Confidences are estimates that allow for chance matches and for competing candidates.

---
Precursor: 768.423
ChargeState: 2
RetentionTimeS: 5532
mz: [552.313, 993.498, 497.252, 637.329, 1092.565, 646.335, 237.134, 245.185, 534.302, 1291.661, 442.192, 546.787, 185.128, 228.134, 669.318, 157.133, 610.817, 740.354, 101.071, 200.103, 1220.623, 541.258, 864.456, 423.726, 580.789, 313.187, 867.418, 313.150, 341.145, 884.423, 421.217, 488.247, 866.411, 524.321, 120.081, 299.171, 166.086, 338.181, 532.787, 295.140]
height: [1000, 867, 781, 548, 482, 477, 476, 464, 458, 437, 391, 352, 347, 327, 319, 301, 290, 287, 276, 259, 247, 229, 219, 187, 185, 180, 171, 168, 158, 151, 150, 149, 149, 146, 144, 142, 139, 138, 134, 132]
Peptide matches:
1. VHTTLPSQEVQALL, 99%
Modified residues: none; Molecular formula: C68H114N18O22; Monoisotopic mass: 1534.8355 Da; Protein match: Copper chaperone for superoxide dismutase (CCS, O14618); Residues: 53-66; Organism: Homo sapiens; Order not shown by the fragments: V1-H2, T4-L5, P6-Q8
Ion assignments: 101.071 = Imm-Q | 157.133 = int. AL-CO | 185.128 = int. AL | 200.103 = int. QA | 228.134 = int. VQ | 237.134 = b2 | 245.185 = y2 | 295.140 = int. PSQ-H2O | 299.171 = int. VQA | 313.150 = int. PSQ | 313.187 = int. QAL | 338.181 = b3 | 421.217 = b4-H2O | 423.726 = b8-H2O^2 | 442.192 = int. PSQE | 488.247 = b9-H2O^2 | 497.252 = b9^2 | 524.321 = a5 | 534.302 = b5-H2O | 541.258 = int. PSQEV | 546.787 = b10^2 | 552.313 = b5 | 610.817 = b11^2 | 637.329 = b12-H2O^2 | 646.335 = b12^2 | 669.318 = int. PSQEVQ | 864.456 = b8 | 993.498 = b9 | 1092.565 = b10 | 1220.623 = b11 | 1291.661 = b12

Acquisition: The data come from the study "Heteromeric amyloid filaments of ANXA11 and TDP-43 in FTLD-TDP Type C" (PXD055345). Organism(s): Homo sapiens. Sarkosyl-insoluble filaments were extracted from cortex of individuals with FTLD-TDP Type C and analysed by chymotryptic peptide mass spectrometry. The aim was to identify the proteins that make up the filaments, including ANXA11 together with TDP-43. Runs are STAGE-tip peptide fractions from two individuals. Proteins were cut into peptides with chymotrypsin. Acquired on Q Exactive Plus with HCD.